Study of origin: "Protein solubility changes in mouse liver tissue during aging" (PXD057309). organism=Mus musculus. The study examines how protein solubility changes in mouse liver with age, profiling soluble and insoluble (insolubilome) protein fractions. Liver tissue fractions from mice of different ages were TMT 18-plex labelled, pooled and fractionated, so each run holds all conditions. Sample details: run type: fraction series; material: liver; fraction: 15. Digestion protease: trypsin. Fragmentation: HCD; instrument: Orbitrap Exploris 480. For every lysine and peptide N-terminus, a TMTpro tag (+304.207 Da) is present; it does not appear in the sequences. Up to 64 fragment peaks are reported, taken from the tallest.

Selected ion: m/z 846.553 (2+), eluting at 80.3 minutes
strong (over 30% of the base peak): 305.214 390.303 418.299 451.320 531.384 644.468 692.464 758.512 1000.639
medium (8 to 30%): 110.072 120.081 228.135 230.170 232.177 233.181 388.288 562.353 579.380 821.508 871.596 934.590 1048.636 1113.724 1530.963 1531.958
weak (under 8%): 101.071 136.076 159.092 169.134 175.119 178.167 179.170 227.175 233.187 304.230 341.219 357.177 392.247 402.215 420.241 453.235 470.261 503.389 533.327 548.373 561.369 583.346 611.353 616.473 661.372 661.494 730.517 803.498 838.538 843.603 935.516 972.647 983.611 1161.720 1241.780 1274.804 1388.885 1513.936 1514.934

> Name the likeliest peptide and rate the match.
LLLNLELQK
Confidence: firm, 99%

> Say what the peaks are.
101.071 (imm. Q), 227.175 (internal LL), 228.135 (internal LN), 305.214 (cleaved tag), 341.219 (internal LLN), 357.177 (internal NLE), 390.303 (a1+), 418.299 (b1+), 451.320 (y1+), 470.261 (internal LNLE), 503.389 (a2+), 531.384 (b2+), 561.369 (y2-H2O+), 562.353 (y2-NH3+), 579.380 (y2+), 616.473 (a3+), 644.468 (b3+), 692.464 (y3+), 730.517 (a4+), 758.512 (b4+), 803.498 (y4-H2O+), 821.508 (y4+), 843.603 (a5+), 871.596 (b5+), 934.590 (y5+), 972.647 (a6+), 983.611 (b6-NH3+), 1000.639 (b6+), 1048.636 (y6+), 1113.724 (b7+), 1161.720 (y7+), 1241.780 (b8+), 1274.804 (y8+)

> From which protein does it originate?
Spectrin beta chain (Sptbn2, Q68FG2), residues 527 to 535.

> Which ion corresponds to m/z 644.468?
The signal at m/z 644.468 corresponds to b3+, namely the first 3 residues (LLL), charge 1+.